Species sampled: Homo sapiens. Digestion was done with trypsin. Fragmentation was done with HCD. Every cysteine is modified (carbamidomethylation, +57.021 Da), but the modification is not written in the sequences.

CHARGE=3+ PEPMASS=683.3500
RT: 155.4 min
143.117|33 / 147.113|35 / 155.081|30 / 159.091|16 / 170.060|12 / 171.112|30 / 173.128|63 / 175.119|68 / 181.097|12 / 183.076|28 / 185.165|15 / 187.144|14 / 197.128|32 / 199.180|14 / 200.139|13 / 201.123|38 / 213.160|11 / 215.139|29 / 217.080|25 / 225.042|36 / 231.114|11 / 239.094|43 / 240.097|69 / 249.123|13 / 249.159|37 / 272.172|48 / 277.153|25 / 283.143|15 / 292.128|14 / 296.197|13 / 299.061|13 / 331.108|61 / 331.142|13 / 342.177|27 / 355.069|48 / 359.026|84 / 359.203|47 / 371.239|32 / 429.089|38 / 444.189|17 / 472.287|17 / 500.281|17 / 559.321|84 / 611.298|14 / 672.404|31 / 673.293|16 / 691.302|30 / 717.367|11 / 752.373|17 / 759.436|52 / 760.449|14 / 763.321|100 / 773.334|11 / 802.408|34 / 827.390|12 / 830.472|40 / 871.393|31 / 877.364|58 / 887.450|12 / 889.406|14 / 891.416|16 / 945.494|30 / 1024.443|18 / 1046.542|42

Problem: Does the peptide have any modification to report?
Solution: Yes, it is modified: carbamylation on the N-terminus.

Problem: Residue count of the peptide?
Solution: Its length is 18 residues.

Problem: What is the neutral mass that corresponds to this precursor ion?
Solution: The m/z less the proton mass (1.00728), all multiplied by 3, is 2047.028 Da.

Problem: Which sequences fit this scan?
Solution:
1. (+43.01)-QKEFDPTITDASLSLPSR (near certain)

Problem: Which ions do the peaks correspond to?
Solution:
175.12,y1
359.20,y3
472.29,y4
559.32,y5
672.40,y6
759.44,y7
830.47,y8
945.49,y9
1046.54,y10
691.30,b5
889.41,b7
342.18,y3-NH3
283.14,b2-NH3
673.29,b5-H2O
871.39,b7-H2O
272.17,a2